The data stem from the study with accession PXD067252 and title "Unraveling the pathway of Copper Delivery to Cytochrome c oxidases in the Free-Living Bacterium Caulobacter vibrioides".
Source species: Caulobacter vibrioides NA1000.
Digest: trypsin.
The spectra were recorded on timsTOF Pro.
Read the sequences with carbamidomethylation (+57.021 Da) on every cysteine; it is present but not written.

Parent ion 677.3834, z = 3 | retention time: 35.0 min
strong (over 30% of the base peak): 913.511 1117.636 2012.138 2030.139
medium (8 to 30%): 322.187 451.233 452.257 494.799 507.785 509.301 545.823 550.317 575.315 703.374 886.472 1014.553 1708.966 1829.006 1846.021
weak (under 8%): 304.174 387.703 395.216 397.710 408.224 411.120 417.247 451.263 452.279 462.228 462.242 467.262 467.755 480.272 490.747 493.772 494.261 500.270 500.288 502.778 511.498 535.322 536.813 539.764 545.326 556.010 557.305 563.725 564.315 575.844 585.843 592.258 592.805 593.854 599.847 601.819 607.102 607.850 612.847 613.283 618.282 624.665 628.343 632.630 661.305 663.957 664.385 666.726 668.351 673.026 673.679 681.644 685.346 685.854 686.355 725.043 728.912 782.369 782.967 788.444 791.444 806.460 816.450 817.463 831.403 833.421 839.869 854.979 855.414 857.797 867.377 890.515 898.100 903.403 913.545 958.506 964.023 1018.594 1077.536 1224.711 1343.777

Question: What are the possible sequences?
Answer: {"IAHEIKNPLTPIQLSAER": "99%"}

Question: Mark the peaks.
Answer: 913.51 [y8], 2030.14 [prec], 1117.64 [b10], 1014.55 [y9], 507.79 [y9^2], 886.47 [b8-NH3], 1846.02 [y16], 703.37 [y6], 550.32 [b10-H2O^2], 1829.01 [y16-NH3], 322.19 [b3], 575.32 [y5], 1708.97 [y15], 452.26 [b8^2], 451.23 [b4], 607.85 [b11^2], 806.46 [b7], 612.85 [y11^2], 462.23 [y4], 854.98 [y15^2], 686.36 [y6-NH3], 564.32 [b5], 500.29 [b9-NH3^2], 557.31 [y5-H2O], 788.44 [b7-H2O], 816.45 [y7], 1224.71 [y11], 664.39 [b12^2], 304.17 [b3-H2O], 395.22 [b7-NH3^2]

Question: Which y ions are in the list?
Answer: y4, y5, y6, y7, y8, y9, y11, y15 and y16.

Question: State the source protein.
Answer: histidine kinase (ntrY, A0A0H3C8W0), residues 514 to 531.